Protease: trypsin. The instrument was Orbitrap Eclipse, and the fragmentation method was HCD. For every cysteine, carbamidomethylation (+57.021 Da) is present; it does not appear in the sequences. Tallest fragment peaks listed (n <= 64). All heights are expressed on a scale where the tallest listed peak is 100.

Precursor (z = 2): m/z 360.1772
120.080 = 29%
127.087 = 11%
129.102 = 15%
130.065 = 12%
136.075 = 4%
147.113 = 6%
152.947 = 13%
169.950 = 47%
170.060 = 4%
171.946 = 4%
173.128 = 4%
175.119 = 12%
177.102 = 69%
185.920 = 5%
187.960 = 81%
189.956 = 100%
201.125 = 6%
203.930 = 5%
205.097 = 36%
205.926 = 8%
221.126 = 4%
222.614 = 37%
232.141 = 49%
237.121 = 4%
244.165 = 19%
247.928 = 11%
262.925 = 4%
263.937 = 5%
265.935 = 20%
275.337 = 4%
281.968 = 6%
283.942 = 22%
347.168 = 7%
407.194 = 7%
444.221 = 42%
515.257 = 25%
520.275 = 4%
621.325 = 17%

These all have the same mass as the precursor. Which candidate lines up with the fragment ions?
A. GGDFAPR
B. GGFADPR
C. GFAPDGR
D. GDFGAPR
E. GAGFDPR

GFAPDGR, labeled C.

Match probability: 0.99
Peak assignments: 120.080 (imm. F); 175.119 (y1); 177.102 (a2); 205.097 (b2); 222.614 (y4 2+); 232.141 (y2); 347.168 (y3); 444.221 (y4); 515.257 (y5)